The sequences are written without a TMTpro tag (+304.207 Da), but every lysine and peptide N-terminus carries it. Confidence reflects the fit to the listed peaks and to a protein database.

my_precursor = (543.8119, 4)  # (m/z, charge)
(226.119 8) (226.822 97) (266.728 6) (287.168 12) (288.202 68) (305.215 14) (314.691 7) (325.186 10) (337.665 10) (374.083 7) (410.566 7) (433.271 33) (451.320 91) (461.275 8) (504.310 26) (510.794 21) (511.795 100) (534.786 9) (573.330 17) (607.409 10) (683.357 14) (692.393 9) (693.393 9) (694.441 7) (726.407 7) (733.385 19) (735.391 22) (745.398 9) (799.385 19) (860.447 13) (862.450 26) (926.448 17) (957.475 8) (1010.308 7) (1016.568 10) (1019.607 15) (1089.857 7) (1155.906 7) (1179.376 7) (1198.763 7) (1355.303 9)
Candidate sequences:
* QASTPQVHPDLSGVK (99%)
Modified residues: only the fixed ones
Precursor error: -0.5 ppm
Bond coverage: 9 of 14
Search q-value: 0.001
Taxon: Bdellovibrio bacteriovorus
Precursor neutral mass: 2171.218 Da
Stretches of unproven order: S3-T4, P5-V7, P9-D10, G13-V14
Explained peaks: 451.320 y1 +K, 607.409 y3 +GV, 694.441 y4 +S, 1019.607 y7 +PDL, 433.271 b1 +Q, 504.310 b2 +A, 692.393 b4 +ST, 1016.568 b7 +PQV, 683.357 b10++ +HPD, 573.330 b3-H2O, 325.186 int. PQV, 305.215 tag ion

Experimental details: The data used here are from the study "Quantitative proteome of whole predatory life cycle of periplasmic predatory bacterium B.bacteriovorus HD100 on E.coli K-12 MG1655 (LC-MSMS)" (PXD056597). Species: Bdellovibrio bacteriovorus HD100. Sample details: strain: HD100 and K-12 MG1655; material: cell pellet; genotype: wild type; medium: Ca/HEPES buffer. Digestion enzyme: trypsin. Instrument used: Orbitrap Fusion Lumos.